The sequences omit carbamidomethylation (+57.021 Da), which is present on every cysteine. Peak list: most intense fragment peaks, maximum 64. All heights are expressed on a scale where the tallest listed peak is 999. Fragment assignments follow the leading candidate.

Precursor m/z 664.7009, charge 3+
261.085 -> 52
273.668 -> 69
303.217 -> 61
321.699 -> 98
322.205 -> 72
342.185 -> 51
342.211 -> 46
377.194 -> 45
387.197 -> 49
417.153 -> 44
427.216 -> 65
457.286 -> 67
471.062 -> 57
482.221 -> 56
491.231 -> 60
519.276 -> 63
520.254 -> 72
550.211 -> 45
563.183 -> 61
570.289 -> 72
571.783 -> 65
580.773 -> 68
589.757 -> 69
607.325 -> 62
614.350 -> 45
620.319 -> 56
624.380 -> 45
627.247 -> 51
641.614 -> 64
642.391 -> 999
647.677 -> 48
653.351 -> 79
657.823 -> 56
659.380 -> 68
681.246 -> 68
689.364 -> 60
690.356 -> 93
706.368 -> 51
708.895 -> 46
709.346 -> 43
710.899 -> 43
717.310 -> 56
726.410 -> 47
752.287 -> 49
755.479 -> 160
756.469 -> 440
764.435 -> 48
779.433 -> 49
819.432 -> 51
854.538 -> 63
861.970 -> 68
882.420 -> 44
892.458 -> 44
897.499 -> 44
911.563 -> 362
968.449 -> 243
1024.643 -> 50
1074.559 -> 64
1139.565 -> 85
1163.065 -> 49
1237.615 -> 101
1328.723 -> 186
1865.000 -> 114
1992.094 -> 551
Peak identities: 303.217: y2, 642.391: y5, 321.699: y5++, 755.479: y6, 854.538: y7, 911.563: y8, 1024.643: y9, 708.895: y12++, 342.211: b4, 690.356: b7, 427.216: b8++, 968.449: b9, 1237.615: b12, 624.380: y5-H2O, 1992.094: precursor
Top candidate: KAAAYANYDLGVLPIEKR
Confidence in the match: very high, 99%
PTMs: none
Elemental formula: C91H146N24O26
Theoretical neutral mass: 1991.0840 Da
Bond coverage: 10 of 17
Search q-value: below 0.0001
Protein: Fumarate hydratase class II (fumC, A0A1J7CDX7)
Organism: Flavobacterium johnsoniae

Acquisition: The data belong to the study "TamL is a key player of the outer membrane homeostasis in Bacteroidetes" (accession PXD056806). The sample was sourced from Flavobacterium johnsoniae. Sample conditions: medium: CYE medium. Proteins were cut into peptides with trypsin. MS used: timsTOF Pro.